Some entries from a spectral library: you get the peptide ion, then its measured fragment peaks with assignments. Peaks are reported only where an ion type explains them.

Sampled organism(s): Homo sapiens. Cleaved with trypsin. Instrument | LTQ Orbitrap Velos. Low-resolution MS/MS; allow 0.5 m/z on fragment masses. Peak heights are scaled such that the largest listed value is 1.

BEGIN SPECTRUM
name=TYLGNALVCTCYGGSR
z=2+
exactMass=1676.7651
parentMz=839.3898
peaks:
m/z: 237.02 | y: 0.02 | annotation: a2
m/z: 264.98 | y: 0.06 | annotation: b2
m/z: 319.06 | y: 0.02 | annotation: y3
m/z: 376.08 | y: 0.09 | annotation: y4
m/z: 377.07 | y: 0.03 | annotation: y4 isotope
m/z: 378.14 | y: 0.06 | annotation: b3
m/z: 532.12 | y: 0.08 | annotation: b5-NH3
m/z: 533.15 | y: 0.03 | annotation: b5-NH3 isotope
m/z: 539.16 | y: 0.14 | annotation: y5
m/z: 540.11 | y: 0.06 | annotation: y5 isotope
m/z: 549.18 | y: 0.05 | annotation: b5
m/z: 602.19 | y: 0.11 | annotation: b6-H2O
m/z: 603.15 | y: 0.25 | annotation: b6-NH3
m/z: 604.14 | y: 0.13 | annotation: b6-NH3 isotope
m/z: 620.18 | y: 0.15 | annotation: b6
m/z: 642.20 | y: 0.18 | annotation: y6
m/z: 698.22 | y: 0.12 | annotation: y14-H2O++
m/z: 707.63 | y: 0.64 | annotation: y14++
m/z: 715.30 | y: 0.08 | annotation: b7-H2O
m/z: 716.24 | y: 0.39 | annotation: b7-NH3
m/z: 733.27 | y: 0.12 | annotation: b7
m/z: 743.17 | y: 0.21 | annotation: y7
m/z: 804.30 | y: 0.03 | annotation: a8
m/z: 814.29 | y: 0.25 | annotation: b8-H2O
m/z: 815.27 | y: 0.63 | annotation: b8-NH3
m/z: 828.22 | y: 0.05 | annotation: y8-H2O
m/z: 830.74 | y: 0.39 | annotation: precursor-H2O++
m/z: 831.26 | y: 0.20 | annotation: precursor-NH3++
m/z: 846.18 | y: 1.00 | annotation: y8
m/z: 918.34 | y: 0.06 | annotation: b9-NH3
m/z: 935.24 | y: 0.05 | annotation: b9
m/z: 945.25 | y: 0.65 | annotation: y9
m/z: 1018.30 | y: 0.02 | annotation: b10-H2O
m/z: 1019.31 | y: 0.04 | annotation: b10-NH3
m/z: 1020.27 | y: 0.03 | annotation: b10-NH3 isotope
m/z: 1036.49 | y: 0.04 | annotation: b10
m/z: 1058.32 | y: 0.36 | annotation: y10
m/z: 1129.27 | y: 0.11 | annotation: y11
m/z: 1243.41 | y: 0.04 | annotation: y12
m/z: 1284.40 | y: 0.03 | annotation: b12-H2O
m/z: 1285.43 | y: 0.04 | annotation: b12-NH3
m/z: 1286.33 | y: 0.03 | annotation: b12-NH3 isotope
m/z: 1300.41 | y: 0.13 | annotation: y13
m/z: 1413.46 | y: 0.02 | annotation: y14
END SPECTRUM
ID confidence: very strong, 99%